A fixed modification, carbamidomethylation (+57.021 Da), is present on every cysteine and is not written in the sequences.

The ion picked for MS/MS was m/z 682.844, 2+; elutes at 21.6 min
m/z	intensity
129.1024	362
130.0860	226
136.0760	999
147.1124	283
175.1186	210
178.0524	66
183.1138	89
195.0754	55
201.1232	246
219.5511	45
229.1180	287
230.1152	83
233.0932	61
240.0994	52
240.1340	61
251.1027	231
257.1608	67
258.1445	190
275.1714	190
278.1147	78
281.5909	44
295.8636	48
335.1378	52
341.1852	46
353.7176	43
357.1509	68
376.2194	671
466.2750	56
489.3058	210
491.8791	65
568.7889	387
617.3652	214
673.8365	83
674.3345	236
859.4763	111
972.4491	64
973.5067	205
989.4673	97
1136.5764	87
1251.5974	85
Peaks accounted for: 147.11 -> y1, 275.17 -> y2, 376.22 -> y3, 489.31 -> y4, 617.37 -> y5, 859.48 -> y7, 973.51 -> y8, 1136.58 -> y9, 568.79 -> y9++, 1251.60 -> y10, 229.12 -> b2, 989.47 -> b8, 129.10 -> y1-H2O, 130.09 -> y1-NH3, 257.16 -> y2-H2O, 258.14 -> y2-NH3, 972.45 -> b8-NH3, 201.12 -> a2, 673.84 -> precursor-H2O++, 674.33 -> precursor-NH3++, 230.12 -> TQ internal, 278.11 -> YN internal, 357.15 -> NNQ internal, 136.08 -> imm(Y)
Peptide: IDYNNQQITQK (firm)
Mods: none
Calculated mass: 1363.6732 Da
Bond coverage: 9 of 10
Organism: Dictyostelium discoideum

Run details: Organism of origin: Dictyostelium discoideum. Sample details: strain: AX3; genotype: wild type; treatment: immunoprecipitation with anti-O-Ser-fucose antibody; extract: anti-FOS immunoprecipitate. The protein sample was treated with trypsin for digestion. Acquisition details: instrument Q Exactive Plus, fragmentation HCD.